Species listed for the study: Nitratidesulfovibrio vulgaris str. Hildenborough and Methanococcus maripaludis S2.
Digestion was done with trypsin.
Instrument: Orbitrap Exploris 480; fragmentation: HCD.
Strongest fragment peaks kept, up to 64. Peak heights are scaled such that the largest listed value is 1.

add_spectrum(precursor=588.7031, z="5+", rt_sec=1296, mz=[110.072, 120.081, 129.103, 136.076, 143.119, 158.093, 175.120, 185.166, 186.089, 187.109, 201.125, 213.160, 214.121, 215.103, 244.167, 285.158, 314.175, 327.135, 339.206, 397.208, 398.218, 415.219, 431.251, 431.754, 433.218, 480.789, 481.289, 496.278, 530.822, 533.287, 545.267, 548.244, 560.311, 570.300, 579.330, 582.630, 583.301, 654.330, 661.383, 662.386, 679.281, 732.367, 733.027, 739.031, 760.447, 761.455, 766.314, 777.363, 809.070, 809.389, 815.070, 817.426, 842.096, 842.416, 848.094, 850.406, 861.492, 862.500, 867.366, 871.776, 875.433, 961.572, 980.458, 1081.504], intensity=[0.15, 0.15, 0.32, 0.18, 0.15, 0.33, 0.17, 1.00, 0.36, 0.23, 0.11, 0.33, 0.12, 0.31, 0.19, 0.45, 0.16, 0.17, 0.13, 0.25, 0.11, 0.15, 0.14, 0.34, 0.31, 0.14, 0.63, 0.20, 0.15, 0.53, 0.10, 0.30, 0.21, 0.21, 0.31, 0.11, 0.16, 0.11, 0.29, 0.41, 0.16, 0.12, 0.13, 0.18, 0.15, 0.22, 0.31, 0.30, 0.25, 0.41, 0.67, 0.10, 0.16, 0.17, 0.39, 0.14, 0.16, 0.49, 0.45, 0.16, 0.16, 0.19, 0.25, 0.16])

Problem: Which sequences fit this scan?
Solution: IVNAVIDGRPAKVDDASHTLTSMDGNSR (confidence 99%)

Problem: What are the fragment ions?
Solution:
| m/z | ion |
|---|---|
| 175.120 | y1+ |
| 433.218 | y4+ |
| 548.244 | y5+ |
| 679.281 | y6+ |
| 766.314 | y7+ |
| 867.366 | y8+ |
| 980.458 | y9+ |
| 1081.504 | y10+ |
| 739.031 | y21+++ |
| 777.363 | y22+++ |
| 815.070 | y23+++ |
| 848.094 | y24+++ |
| 871.776 | y25+++ |
| 213.160 | b2+ |
| 158.093 | y1-NH3+ |
| 185.166 | a2+ |
| 285.158 | internal VNA |
| 110.072 | imm(H) |